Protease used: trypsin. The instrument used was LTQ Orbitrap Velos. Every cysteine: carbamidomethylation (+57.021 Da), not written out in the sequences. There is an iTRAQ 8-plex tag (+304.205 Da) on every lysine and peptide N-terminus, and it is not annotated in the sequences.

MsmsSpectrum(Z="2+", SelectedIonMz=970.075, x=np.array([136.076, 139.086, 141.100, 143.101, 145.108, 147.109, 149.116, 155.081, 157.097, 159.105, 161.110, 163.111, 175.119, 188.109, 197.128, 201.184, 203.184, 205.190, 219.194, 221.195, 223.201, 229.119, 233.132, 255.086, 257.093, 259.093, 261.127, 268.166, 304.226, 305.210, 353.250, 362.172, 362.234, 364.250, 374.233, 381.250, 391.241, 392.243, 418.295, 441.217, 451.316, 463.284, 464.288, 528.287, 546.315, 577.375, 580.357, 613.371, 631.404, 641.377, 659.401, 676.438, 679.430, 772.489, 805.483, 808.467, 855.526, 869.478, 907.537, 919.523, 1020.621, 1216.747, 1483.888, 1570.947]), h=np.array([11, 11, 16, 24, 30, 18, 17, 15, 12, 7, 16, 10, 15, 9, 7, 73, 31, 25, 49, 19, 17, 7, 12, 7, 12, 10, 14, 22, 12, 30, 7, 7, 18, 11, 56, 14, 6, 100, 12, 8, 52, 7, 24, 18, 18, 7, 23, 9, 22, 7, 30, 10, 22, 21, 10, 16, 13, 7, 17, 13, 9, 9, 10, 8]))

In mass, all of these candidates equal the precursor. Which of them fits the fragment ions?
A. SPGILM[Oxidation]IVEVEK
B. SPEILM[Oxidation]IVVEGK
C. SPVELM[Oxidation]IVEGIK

Candidate A.

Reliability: 99%
Peaks accounted for: b1 (392.243); y1 (451.316); b4 (659.401); cleaved tag (305.210); y2 (580.357); a4 (631.404); y3 (679.430); int PGI (268.166); b5 (772.489); b3 (546.315); int PGILM[Oxidation] (528.287); y5 (907.537); y4 (808.467); int PGIL (381.250); b6-CH4SO (855.526); b6 (919.523); a1 (364.250); y8-CH4SO (1216.747); y6 (1020.621)